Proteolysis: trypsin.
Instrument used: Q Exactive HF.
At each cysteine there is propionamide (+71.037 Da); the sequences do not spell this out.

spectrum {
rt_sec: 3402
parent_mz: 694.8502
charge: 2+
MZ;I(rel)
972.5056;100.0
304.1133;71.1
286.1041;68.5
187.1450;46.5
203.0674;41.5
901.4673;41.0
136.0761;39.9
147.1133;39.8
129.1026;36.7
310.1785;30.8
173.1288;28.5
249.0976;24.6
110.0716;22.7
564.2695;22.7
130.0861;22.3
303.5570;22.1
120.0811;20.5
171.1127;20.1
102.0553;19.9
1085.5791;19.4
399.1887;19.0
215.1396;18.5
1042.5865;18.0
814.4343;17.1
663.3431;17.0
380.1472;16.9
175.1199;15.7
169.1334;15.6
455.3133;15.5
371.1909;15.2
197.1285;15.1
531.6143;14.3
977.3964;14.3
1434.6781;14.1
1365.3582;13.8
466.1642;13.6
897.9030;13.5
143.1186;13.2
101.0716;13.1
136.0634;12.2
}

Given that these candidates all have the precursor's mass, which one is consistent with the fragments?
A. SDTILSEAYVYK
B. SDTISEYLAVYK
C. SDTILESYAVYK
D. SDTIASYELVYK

Answer: D

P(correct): 99%
Marked peaks: y1 147.1133, y2 310.1785, y6 814.4343, y7 901.4673, y8 972.5056, y9 1085.5791, b2 203.0674, b3 304.1133, y1-H2O 129.1026, y1-NH3 130.0861, b3-H2O 286.1041, b4-H2O 399.1887, TI-CO internal 187.1450, TI-H2O internal 197.1285, TI internal 215.1396, SYE internal 380.1472, imm E 102.0553, imm Y 136.0761